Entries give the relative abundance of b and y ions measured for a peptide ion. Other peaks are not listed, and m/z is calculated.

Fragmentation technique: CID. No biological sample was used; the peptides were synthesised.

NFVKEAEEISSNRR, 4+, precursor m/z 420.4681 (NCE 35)
```text
175.119 3 (y1)
223.135 1 (y3^2)
245.145 7 (b4^2)
266.651 7 (y4^2)
287.823 4 (y7^3)
309.666 16 (b5^2)
310.167 45 (y5^2)
331.220 13 (y2)
345.184 17 (b6^2)
354.516 20 (y9^3)
361.187 1 (b3)
366.709 53 (y6^2)
397.530 5 (y10^3)
409.706 26 (b7^2)
431.230 100 (y7^2)
440.229 7 (y11^3)
445.263 4 (y3)
474.227 9 (b8^2)
489.282 18 (b4)
495.752 82 (y8^2)
502.251 3 (b13^3)
522.274 82 (y13^3)
531.270 36 (y9^2)
532.295 20 (y4)
574.285 7 (b10^2)
595.792 11 (y10^2)
618.325 4 (b5)
619.327 4 (y5)
659.839 3 (y11^2)
689.362 5 (b6)
818.404 2 (b7)
947.447 2 (b8)
```

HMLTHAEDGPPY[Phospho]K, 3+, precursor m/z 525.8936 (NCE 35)
```text
242.123 1 (b4^2)
269.107 23 (b2)
292.628 4 (y4^2)
310.652 65 (b5^2)
321.138 1 (y5^2)
346.171 37 (b6^2)
382.191 4 (b3)
390.142 6 (y2)
410.692 57 (b7^2)
443.173 2 (y7^2)
468.206 100 (b8^2)
478.692 8 (y8^2)
483.238 12 (b4)
487.195 20 (y3)
496.716 40 (b9^2)
545.243 9 (b10^2)
547.221 12 (y9^2)
584.248 34 (y4)
593.769 5 (b11^2)
597.745 7 (y10^2)
620.297 18 (b5)
641.269 76 (y5)
654.287 46 (y11^2)
691.334 4 (b6)
715.284 13 (b12^2)
719.807 55 (y12^2)
756.296 38 (y6)
820.377 2 (b7)
885.339 15 (y7)
935.404 3 (b8)
956.376 14 (y8)
992.425 3 (b9)
```

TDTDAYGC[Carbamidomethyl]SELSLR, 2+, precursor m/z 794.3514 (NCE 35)
```text
288.203 5 (y2)
318.130 2 (b3)
375.235 16 (y3)
433.157 6 (b4)
488.319 11 (y4)
504.194 13 (b5)
542.758 1 (y9^2)
578.277 2 (y10^2)
617.362 7 (y5)
635.790 1 (y11^2)
667.257 30 (b6)
686.314 19 (y12^2)
704.394 18 (y6)
724.278 6 (b7)
864.424 16 (y7)
884.309 8 (b8)
921.446 100 (y8)
971.341 3 (b9)
1084.509 53 (y9)
1100.384 6 (b10)
1155.546 14 (y10)
1213.468 13 (b11)
1270.573 6 (y11)
1300.500 3 (b12)
1371.621 2 (y12)
1413.584 2 (b13)
```

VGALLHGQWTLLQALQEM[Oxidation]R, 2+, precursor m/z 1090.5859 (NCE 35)
```text
341.218 9 (b4)
454.302 5 (b5)
559.305 5 (y9^2)
579.255 14 (y4)
591.361 55 (b6)
645.372 5 (b12^2)
648.383 14 (b7)
692.340 18 (y5)
702.869 9 (y11^2)
709.401 9 (b13^2)
744.920 14 (b14^2)
763.377 27 (y6)
766.898 9 (y12^2)
776.441 32 (b8)
801.462 14 (b15^2)
863.938 59 (y14^2)
865.491 14 (b16^2)
891.435 27 (y7)
920.480 23 (y15^2)
930.012 9 (b17^2)
962.521 68 (b9)
977.022 14 (y16^2)
1003.530 9 (b18^2)
1004.519 55 (y8)
1041.052 14 (y18^2)
1063.568 41 (b10)
1117.603 18 (y9)
1176.652 27 (b11)
1218.651 45 (y10)
1289.736 55 (b12)
1404.730 50 (y11)
1417.795 41 (b13)
1488.832 23 (b14)
1532.789 23 (y12)
1589.810 100 (y13)
1601.916 36 (b15)
1726.869 32 (y14)
1729.975 9 (b16)
1839.953 9 (y15)
1859.017 14 (b17)
```

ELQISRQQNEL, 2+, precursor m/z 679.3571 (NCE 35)
```text
243.134 9 (b2)
261.145 4 (y2)
371.193 14 (b3)
375.187 10 (y3)
484.277 11 (b4)
503.246 7 (y4)
549.289 19 (b9^2)
558.294 20 (y9^2)
571.309 6 (b5)
613.810 100 (b10^2)
614.836 34 (y10^2)
631.305 14 (y5)
727.410 19 (b6)
787.406 17 (y6)
855.468 12 (b7)
874.438 39 (y7)
983.527 20 (b8)
987.522 16 (y8)
1097.570 10 (b9)
1115.580 2 (y9)
```

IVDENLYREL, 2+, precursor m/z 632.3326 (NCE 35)
```text
213.160 12 (b2)
261.145 2 (y2)
328.187 3 (b3)
404.222 2 (y6^2)
417.246 15 (y3)
457.229 8 (b4)
468.743 1 (y7^2)
502.264 36 (b8^2)
526.256 17 (y8^2)
566.785 45 (b9^2)
571.272 6 (b5)
575.791 35 (y9^2)
580.309 30 (y4)
684.356 7 (b6)
693.393 7 (y5)
807.436 27 (y6)
847.420 5 (b7)
936.479 6 (y7)
1003.521 7 (b8)
1051.505 100 (y8)
1132.563 2 (b9)
1150.574 3 (y9)
```

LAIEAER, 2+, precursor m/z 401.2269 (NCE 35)
```text
175.119 1 (y1)
185.128 41 (b2)
298.213 12 (b3)
304.162 4 (y2)
309.166 41 (y5^2)
375.199 16 (y3)
427.255 7 (b4)
498.292 2 (b5)
504.241 39 (y4)
617.325 100 (y5)
627.335 1 (b6)
688.362 10 (y6)
```

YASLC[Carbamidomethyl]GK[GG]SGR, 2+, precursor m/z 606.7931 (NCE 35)
```text
175.119 1 (y1)
232.140 5 (y2)
235.108 12 (b2)
319.172 23 (y3)
322.140 16 (b3)
389.685 28 (y6^2)
435.224 5 (b4)
446.227 13 (y7^2)
489.743 100 (y8^2)
491.227 2 (b8^2)
525.261 17 (y9^2)
561.310 12 (y4)
595.254 4 (b5)
618.332 58 (y5)
652.276 1 (b6)
778.362 83 (y6)
891.447 17 (y7)
894.414 14 (b7)
978.479 28 (y8)
981.446 5 (b8)
1038.467 2 (b9)
```

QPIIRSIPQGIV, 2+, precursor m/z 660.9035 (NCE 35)
```text
226.119 3 (b2)
288.192 1 (y3)
416.250 1 (y4)
435.264 3 (y8^2)
513.303 100 (y5)
545.822 2 (b10^2)
548.348 1 (y10^2)
596.874 2 (y11^2)
602.364 33 (b11^2)
626.387 2 (y6)
713.419 1 (y7)
808.504 18 (b7)
869.520 4 (y8)
982.604 2 (y9)
1095.688 2 (y10)
```

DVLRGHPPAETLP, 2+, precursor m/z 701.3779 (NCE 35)
```text
472.259 2 (b9^2)
484.288 1 (b4)
536.780 9 (b10^2)
587.304 27 (b11^2)
594.330 2 (y11^2)
627.335 3 (y6)
643.846 100 (b12^2)
678.368 46 (b6)
724.388 25 (y7)
775.421 3 (b7)
918.468 1 (y9)
943.511 1 (b9)
1072.553 2 (b10)
1173.601 1 (b11)
1286.685 3 (b12)
```

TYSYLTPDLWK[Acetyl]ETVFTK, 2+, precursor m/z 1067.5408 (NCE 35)
```text
395.229 5 (y3)
494.297 2 (y4)
595.345 3 (y5)
628.298 3 (b5)
703.372 2 (y11^2)
705.851 2 (b11^2)
724.388 4 (y6)
729.345 8 (b6)
753.896 2 (y12^2)
891.969 5 (y14^2)
894.493 8 (y7)
935.485 5 (y15^2)
1054.509 3 (b9)
1080.572 9 (y8)
1193.656 2 (y9)
1240.589 2 (b10)
1308.683 3 (y10)
1405.736 100 (y11)
1410.694 2 (b11)
1506.784 37 (y12)
1539.737 2 (b12)
1619.868 6 (y13)
1739.853 3 (b14)
1886.921 1 (b15)
```